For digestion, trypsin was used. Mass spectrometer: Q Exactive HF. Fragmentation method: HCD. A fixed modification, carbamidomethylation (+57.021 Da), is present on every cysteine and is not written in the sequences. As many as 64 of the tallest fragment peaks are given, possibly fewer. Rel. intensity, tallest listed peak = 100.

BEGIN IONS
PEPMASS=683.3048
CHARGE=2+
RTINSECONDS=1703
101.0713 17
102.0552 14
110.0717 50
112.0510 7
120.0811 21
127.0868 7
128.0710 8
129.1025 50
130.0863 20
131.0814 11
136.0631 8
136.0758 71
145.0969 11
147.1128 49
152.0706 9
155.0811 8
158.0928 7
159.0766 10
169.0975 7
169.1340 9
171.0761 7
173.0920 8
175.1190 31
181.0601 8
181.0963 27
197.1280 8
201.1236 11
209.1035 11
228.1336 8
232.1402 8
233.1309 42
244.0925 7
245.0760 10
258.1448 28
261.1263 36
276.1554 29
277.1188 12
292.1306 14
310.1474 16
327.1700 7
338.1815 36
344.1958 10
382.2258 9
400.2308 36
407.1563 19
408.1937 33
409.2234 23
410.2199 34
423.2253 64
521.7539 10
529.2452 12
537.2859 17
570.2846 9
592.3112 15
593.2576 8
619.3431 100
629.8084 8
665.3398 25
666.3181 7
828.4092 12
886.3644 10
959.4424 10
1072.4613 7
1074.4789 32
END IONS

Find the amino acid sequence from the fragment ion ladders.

For the precursor at m/z 683.3048 in charge state 2+, the neutral mass is 1364.595 Da.

Here is the y series, read from the C-terminus and starting from water plus a proton (19.018):
y1 175.1190: +156.1012 = R
y3 400.2308: +225.1118 = a gap that fits P + Q (order open)
y4 537.2859: +137.0551 = H
y5 665.3398: +128.0539 = Q
y6 828.4092: +163.0694 = Y
y7 959.4424: +131.0332 = M
y8 1074.4789: +115.0365 = D
From: last y ion; to: whole peptide (MH+); difference: 291.12 = a gap that fits Q + Y (order open)

Beginning at a proton (1.007), read the b ions from the N-terminus:
b2 292.1306: +291.1233 = a gap that fits Q + Y (order open)
b3 407.1563: +115.0257 = D

Putting the steps together: [291.1233]DMYQH[225.1118]R. This is not a full sequence.

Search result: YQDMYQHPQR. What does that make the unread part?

291.1233: YQ, 291.122 by calculation
225.1118: PQ, 225.111 by calculation
Calculated mass 1364.593 Da; observed 1364.595 Da.

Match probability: 0.99
Assigned peaks: 136.08 -> imm(Y); 110.07 -> imm(H); 400.23 -> y3; 1074.48 -> y8; 175.12 -> y1; 665.34 -> y5; 407.16 -> b3; 101.07 -> imm(Q); 537.29 -> y4; 292.13 -> b2; 828.41 -> y6; 959.44 -> y7; 593.26 -> y9-17^2+; 158.09 -> y1-17